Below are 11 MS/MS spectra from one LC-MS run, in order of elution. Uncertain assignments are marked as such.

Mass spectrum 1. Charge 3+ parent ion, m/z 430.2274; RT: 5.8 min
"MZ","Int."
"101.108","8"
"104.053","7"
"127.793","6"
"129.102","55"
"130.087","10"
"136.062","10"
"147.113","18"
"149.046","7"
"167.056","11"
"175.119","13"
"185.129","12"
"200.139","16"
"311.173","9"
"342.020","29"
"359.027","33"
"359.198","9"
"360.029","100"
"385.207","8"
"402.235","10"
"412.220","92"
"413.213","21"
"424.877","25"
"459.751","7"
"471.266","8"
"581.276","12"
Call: no confident match

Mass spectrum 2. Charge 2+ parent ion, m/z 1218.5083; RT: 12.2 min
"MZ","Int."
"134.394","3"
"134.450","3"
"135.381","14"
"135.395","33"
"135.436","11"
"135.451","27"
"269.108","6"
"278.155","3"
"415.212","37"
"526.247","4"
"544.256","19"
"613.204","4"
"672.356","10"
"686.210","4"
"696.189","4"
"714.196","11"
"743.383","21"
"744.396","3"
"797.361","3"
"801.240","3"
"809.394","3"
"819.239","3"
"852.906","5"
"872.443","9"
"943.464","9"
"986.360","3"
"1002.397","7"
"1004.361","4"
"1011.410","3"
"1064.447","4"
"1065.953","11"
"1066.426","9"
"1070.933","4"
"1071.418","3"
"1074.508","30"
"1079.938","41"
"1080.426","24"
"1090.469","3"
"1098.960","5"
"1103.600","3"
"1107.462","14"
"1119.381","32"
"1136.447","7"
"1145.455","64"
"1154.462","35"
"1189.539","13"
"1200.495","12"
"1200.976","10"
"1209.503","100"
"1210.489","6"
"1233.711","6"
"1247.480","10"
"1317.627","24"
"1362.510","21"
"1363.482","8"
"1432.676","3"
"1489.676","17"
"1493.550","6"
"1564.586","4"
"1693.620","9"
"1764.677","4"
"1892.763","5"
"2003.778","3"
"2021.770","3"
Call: not identified

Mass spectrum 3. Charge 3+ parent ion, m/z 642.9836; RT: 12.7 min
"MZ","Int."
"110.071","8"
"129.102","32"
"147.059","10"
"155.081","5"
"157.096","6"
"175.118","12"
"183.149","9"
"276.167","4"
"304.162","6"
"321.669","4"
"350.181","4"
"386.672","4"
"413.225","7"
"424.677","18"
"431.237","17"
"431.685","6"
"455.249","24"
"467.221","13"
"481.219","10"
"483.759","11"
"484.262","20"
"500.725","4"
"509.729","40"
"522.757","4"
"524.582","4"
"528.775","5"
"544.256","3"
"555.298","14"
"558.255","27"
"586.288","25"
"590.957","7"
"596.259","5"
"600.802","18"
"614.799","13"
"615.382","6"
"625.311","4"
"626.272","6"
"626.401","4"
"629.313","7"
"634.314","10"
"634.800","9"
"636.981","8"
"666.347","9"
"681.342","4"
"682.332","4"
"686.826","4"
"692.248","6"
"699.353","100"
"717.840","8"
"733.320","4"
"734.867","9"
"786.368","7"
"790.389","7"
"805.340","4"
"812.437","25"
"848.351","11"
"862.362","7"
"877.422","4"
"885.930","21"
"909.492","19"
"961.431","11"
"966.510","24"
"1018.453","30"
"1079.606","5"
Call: not identified

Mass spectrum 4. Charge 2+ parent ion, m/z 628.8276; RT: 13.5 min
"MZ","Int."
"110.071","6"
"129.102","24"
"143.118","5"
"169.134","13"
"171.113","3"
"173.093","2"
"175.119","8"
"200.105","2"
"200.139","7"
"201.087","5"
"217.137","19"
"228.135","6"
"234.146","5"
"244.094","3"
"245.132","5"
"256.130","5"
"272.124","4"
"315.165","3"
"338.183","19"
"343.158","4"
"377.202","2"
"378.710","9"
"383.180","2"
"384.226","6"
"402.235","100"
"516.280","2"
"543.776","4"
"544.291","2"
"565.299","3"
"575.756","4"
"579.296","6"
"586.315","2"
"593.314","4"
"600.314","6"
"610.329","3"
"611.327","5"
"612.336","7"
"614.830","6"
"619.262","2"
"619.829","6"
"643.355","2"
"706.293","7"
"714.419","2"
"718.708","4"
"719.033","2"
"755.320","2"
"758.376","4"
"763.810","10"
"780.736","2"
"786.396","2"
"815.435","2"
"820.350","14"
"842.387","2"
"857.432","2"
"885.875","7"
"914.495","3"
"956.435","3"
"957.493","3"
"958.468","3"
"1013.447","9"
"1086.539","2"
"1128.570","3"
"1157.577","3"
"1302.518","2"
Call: KASEIMREHR
Probability: 0.35
Competing matches: none of these [0.65]
What each peak is: 110.071 imm H, 175.119 y1, 200.139 b2, 619.829 prec-H2O++, 1128.570 y9

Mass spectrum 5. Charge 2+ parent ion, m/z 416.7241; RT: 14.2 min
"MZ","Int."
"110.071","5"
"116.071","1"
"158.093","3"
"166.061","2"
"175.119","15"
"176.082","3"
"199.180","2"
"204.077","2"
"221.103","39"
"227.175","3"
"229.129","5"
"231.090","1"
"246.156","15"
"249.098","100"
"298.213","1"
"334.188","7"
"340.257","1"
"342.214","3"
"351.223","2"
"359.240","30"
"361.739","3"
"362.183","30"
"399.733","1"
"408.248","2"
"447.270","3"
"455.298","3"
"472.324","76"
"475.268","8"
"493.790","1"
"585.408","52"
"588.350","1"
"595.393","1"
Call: unknown

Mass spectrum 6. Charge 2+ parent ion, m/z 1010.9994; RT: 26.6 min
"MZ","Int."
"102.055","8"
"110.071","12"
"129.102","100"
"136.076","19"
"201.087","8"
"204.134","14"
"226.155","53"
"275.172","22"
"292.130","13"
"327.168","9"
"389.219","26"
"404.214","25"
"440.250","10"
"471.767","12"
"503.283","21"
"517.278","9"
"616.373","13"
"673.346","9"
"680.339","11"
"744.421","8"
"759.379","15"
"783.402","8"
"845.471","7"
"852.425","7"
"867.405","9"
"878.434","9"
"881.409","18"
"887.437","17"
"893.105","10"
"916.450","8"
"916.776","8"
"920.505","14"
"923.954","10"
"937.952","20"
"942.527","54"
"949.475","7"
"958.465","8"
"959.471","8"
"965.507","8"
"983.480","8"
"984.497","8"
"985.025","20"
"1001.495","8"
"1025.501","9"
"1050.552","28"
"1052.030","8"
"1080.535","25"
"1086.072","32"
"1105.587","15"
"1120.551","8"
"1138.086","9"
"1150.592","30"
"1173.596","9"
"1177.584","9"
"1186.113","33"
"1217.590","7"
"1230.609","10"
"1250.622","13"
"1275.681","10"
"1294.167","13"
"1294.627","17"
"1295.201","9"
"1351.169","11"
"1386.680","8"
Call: none found

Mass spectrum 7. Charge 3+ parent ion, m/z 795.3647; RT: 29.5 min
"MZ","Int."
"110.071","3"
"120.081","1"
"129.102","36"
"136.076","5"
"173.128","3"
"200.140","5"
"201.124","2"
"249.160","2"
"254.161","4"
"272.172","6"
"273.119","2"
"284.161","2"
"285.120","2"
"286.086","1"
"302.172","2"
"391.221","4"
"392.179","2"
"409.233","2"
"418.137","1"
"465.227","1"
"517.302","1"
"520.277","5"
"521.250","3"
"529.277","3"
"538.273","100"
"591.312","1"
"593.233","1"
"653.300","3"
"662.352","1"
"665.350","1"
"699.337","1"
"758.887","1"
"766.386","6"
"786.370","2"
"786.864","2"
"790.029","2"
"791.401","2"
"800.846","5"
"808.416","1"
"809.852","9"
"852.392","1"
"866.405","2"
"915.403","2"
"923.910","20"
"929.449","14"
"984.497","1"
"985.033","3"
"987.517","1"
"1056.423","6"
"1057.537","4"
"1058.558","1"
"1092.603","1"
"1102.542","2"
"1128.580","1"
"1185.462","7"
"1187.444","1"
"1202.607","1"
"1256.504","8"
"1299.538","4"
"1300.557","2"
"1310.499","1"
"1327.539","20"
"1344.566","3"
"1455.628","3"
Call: [+42.0106]-CTGNYGRFDEAAKYIDPRHE
Probability: 0.99
Modified residues: acetylation on the N-terminus
Formula: C103H150N30O34S
Precursor mass error: +3.0 ppm
Order taken from the database: C1-N4, Y5-D9, P17-R18, H19-E20
What each peak is: 110.071 imm H, 120.081 imm F, 136.076 imm Y, 200.140 int. AK, 254.161 int. PR, 273.119 int. TGN, 285.120 y2, 286.086 b3-H2O, 391.221 int. PRH, 392.179 int. YID, 418.137 b4, 465.227 y7++, 520.277 y8-H2O++, 521.250 y4-NH3, 529.277 y8++, 538.273 y4, 591.312 y10-H2O++, 593.233 b10++, 653.300 y5, 766.386 y6, 786.864 y13-H2O++, 800.846 b14-H2O++, 809.852 b14++, 866.405 b15++, 915.403 b16-NH3++, 923.910 b16++, 929.449 y7, 1056.423 b9, 1057.537 y8, 1128.580 y9, 1185.462 b10, 1256.504 b11, 1299.538 a12, 1310.499 b12-NH3, 1327.539 b12, 1455.628 b13

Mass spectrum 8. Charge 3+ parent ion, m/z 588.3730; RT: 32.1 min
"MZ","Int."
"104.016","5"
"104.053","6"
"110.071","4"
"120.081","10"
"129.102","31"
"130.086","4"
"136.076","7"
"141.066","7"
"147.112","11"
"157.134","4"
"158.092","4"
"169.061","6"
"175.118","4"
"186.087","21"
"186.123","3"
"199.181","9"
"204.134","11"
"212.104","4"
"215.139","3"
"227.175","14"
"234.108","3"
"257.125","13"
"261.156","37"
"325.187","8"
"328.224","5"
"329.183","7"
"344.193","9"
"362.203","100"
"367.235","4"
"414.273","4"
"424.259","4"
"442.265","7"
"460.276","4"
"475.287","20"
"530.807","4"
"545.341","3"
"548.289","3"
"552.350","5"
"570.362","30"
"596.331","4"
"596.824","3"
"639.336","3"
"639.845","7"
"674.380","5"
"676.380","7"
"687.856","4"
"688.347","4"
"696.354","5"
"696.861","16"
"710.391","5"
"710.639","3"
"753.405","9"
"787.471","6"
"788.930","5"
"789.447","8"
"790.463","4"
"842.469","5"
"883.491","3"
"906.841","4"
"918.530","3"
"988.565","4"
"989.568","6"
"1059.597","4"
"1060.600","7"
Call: no confident match

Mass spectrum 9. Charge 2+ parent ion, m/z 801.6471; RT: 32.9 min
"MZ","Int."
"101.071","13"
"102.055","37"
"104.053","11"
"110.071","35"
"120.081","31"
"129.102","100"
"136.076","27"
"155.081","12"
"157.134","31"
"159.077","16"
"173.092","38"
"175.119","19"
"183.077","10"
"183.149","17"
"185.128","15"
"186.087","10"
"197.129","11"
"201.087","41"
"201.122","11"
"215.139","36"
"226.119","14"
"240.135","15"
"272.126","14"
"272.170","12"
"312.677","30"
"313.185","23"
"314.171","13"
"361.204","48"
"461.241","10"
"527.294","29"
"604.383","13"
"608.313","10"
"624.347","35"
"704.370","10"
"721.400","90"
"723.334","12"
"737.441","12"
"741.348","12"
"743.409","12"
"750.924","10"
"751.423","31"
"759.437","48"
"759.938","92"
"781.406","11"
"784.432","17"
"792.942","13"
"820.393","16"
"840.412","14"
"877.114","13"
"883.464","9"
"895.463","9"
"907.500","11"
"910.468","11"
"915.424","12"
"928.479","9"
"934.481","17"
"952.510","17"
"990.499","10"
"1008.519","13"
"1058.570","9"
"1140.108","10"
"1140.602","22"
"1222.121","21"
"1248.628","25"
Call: no reliable match
A peptide near this m/z would explain some peaks: TGDDLESLYHEAAAVAPSKPEDSVPPPSAPR/4 at m/z 801.65, with 159.077 b2, 175.119 y1, 272.170 y2, 527.294 y5, 624.347 y6, 721.400 y7, 907.500 y9, 1248.628 y12

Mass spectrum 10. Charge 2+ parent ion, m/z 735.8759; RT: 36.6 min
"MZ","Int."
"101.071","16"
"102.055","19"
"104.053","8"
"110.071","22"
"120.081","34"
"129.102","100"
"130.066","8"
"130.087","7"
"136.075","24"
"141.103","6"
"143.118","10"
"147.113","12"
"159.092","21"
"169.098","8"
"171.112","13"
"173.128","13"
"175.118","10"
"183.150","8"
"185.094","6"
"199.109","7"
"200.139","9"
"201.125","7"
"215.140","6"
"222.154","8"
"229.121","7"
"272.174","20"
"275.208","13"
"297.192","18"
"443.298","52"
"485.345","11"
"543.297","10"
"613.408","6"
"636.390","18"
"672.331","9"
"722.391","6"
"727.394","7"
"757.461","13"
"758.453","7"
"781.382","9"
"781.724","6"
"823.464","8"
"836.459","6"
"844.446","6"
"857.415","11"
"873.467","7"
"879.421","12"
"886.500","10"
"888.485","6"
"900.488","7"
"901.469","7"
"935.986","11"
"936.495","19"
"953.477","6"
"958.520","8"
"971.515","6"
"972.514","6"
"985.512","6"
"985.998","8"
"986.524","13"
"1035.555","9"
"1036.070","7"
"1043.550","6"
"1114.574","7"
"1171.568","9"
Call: no peptide assigned

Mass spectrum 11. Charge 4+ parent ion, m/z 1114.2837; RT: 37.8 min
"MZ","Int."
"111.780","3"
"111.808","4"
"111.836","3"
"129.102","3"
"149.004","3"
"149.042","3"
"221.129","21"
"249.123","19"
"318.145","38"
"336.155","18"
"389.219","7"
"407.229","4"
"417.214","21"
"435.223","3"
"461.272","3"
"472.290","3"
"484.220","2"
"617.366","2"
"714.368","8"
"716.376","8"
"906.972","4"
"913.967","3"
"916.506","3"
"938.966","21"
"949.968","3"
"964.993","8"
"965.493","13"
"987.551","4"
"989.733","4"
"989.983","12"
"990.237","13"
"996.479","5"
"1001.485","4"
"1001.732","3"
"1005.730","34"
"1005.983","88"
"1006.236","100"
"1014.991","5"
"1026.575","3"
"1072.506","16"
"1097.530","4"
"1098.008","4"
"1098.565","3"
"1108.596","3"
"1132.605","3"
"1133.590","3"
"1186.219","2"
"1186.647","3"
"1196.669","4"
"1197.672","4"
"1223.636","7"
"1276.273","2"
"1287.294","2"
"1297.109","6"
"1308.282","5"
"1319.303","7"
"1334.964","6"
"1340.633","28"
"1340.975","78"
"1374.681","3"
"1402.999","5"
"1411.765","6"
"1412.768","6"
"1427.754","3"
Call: unidentified

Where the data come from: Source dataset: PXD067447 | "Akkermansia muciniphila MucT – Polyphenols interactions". The sample was obtained from Akkermansia muciniphila ATCC BAA-835. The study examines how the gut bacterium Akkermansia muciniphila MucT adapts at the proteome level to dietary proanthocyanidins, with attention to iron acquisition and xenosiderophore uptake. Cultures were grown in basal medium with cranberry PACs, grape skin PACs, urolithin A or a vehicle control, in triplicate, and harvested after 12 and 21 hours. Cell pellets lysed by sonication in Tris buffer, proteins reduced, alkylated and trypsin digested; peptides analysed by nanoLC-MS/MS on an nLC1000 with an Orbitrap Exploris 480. Experimental condition: strain: MucT (ATCC BAA-835); material: cells; medium: basal medium; treatment: vehicle control; time: 21 h. The digestion used trypsin. Note that the data were acquired on Orbitrap Exploris 480 with HCD fragmentation.